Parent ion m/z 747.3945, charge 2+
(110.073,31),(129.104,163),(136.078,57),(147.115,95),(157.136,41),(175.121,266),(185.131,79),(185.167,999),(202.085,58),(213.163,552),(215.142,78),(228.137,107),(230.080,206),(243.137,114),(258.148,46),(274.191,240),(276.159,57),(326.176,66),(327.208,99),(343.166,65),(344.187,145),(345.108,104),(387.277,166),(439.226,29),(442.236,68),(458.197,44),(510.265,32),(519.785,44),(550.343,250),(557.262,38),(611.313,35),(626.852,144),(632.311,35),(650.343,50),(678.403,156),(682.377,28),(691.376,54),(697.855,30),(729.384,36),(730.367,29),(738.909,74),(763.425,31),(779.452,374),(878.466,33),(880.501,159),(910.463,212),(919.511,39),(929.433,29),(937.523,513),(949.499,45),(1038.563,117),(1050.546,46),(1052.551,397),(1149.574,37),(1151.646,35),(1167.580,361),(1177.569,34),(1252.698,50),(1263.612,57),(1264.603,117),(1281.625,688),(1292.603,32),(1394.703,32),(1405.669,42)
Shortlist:
1. VLNDDGTTQYIVR - 0.99
Modified residues: none; Calculated mass: 1492.7522 Da; Precursor mass error: +14.9 ppm; Bond coverage: 12 of 12; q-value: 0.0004; Order not shown by the fragments: none
Fragment ions:
(110.073,31) ?,(129.104,163) ?,(136.078,57) imm(Y),(147.115,95) ?,(157.136,41) ?,(175.121,266) y1,(185.131,79) ?,(185.167,999) a2,(202.085,58) internal ND-CO,(213.163,552) b2,(215.142,78) ?,(228.137,107) internal LN,(230.080,206) internal ND,(243.137,114) ?,(258.148,46) ?,(274.191,240) y2,(276.159,57) ?,(326.176,66) ?,(327.208,99) b3,(343.166,65) internal LND,(344.187,145) ?,(345.108,104) internal NDD,(387.277,166) y3,(439.226,29) ?,(442.236,68) b4,(458.197,44) internal LNDD,(510.265,32) ?,(519.785,44) ?,(550.343,250) y4,(557.262,38) b5,(611.313,35) ?,(626.852,144) ?,(632.311,35) y11-H2O^2+,(650.343,50) ?,(678.403,156) y5,(682.377,28) ?,(691.376,54) ?,(697.855,30) y12^2+,(729.384,36) ?,(730.367,29) ?,(738.909,74) ?,(763.425,31) ?,(779.452,374) y6,(878.466,33) ?,(880.501,159) y7,(910.463,212) ?,(919.511,39) y8-H2O,(929.433,29) ?,(937.523,513) y8,(949.499,45) ?,(1038.563,117) ?,(1050.546,46) ?,(1052.551,397) y9,(1149.574,37) y10-H2O,(1151.646,35) ?,(1167.580,361) y10,(1177.569,34) ?,(1252.698,50) ?,(1263.612,57) y11-H2O,(1264.603,117) y11-NH3,(1281.625,688) y11,(1292.603,32) ?,(1394.703,32) y12,(1405.669,42) ?
Looks chimeric with: IETLKGEITAYEK [z=2] - y1 147.115, b2 243.137, y2 276.159, b3 344.187, y3 439.226, y4 510.265, y5 611.313, y8 910.463, y9 1038.563, y10 1151.646, y11 1252.698

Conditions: Conditions of this sample: material: bacterial cells; medium: meat simulation medium; time: exponential growth phase. Digestion: trypsin. Instrument and fragmentation method: Q Exactive HF-X, HCD.